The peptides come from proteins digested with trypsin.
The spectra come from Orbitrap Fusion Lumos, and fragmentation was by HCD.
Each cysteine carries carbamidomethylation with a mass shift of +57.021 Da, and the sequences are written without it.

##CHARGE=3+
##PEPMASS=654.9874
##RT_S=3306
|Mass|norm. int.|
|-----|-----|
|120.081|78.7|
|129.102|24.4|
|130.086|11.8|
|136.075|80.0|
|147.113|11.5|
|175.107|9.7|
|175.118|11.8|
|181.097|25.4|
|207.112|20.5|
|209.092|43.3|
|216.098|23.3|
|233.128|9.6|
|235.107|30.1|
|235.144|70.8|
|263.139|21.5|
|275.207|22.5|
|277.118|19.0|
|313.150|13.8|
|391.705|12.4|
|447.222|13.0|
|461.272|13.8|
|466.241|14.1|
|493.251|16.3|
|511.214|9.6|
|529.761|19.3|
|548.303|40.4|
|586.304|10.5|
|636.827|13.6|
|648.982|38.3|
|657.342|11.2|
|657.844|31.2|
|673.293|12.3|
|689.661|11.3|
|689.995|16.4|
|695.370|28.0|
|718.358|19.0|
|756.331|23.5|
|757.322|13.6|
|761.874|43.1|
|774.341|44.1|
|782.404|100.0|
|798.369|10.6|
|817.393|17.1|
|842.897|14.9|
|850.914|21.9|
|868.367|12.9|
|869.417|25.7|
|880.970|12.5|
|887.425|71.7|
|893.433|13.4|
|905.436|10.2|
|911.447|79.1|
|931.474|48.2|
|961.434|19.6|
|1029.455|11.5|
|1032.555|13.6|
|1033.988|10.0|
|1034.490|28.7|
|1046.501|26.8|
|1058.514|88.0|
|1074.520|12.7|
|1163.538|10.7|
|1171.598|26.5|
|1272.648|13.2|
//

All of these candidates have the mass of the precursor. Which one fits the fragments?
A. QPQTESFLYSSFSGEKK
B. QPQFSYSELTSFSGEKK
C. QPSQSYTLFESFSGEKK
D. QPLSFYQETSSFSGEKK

C fits best. Matched fragment ions of the b and y series: 8 for A, 8 for B, 19 for C and 8 for D.

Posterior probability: 0.99
Assignments:
mz,ion
147.113,y1+
275.207,y2+
461.272,y4+
548.303,y5+
695.370,y6+
782.404,y7+
391.705,y7++
911.447,y8+
1058.514,y9+
529.761,y9++
1171.598,y10+
586.304,y10++
1272.648,y11+
636.827,y11++
718.358,y12++
761.874,y13++
869.417,y15++
313.150,b3+
905.436,b8+
129.102,y1-H2O+
130.086,y1-NH3+
893.433,y8-H2O+
447.222,y8-H2O++
817.393,y14-NH3++
209.092,b2-NH3+
511.214,b5-NH3+
673.293,b6-H2O+
774.341,b7-H2O+
887.425,b8-H2O+
1034.490,b9-H2O+
1163.538,b10-H2O+
648.982,p-H2O+++
207.112,int SF-CO
216.098,int SQ
235.107,int SF
277.118,int FE
120.081,immonium F
136.075,immonium Y